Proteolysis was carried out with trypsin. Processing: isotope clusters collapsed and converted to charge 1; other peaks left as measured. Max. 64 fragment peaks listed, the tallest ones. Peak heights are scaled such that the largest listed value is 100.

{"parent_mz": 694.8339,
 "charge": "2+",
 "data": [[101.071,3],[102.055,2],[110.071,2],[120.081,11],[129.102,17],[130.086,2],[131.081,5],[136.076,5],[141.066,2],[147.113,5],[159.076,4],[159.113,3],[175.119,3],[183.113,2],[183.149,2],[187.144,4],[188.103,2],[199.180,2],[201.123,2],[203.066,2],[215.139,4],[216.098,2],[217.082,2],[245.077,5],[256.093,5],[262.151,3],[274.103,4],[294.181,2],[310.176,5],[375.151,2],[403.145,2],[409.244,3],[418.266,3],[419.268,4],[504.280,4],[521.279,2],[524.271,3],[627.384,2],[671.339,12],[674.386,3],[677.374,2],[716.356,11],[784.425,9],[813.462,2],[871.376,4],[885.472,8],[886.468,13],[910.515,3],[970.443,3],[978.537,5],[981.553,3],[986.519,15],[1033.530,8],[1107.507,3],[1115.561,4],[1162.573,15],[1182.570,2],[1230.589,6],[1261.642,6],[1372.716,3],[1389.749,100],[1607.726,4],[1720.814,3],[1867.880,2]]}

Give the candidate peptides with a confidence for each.
ASDETTIFDVYK [99%]

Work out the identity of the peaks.
m/z 147.113: y1 +K
m/z 310.176: y2 +Y
m/z 409.244: y3 +V
m/z 524.271: y4 +D
m/z 671.339: y5 +F
m/z 784.425: y6 +I
m/z 885.472: y7 +T
m/z 986.519: y8 +T
m/z 1115.561: y9 +E
m/z 1230.589: y10 +D
m/z 159.076: b2 +AS
m/z 274.103: b3 +D
m/z 403.145: b4 +E
m/z 129.102: y1-H2O
m/z 130.086: y1-NH3
m/z 141.066: b2-H2O
m/z 256.093: b3-H2O
m/z 131.081: a2
m/z 375.151: a4
m/z 102.055: Imm-E
m/z 120.081: Imm-F
m/z 136.076: Imm-Y

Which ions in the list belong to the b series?
b2, b3 and b4.

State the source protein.
RAN GTPase-activating protein 1 (RanGAP1, A5JGX7), residues 113 to 124.

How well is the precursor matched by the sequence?
Calculated m/z 694.8326 implies an error of +1.8 ppm.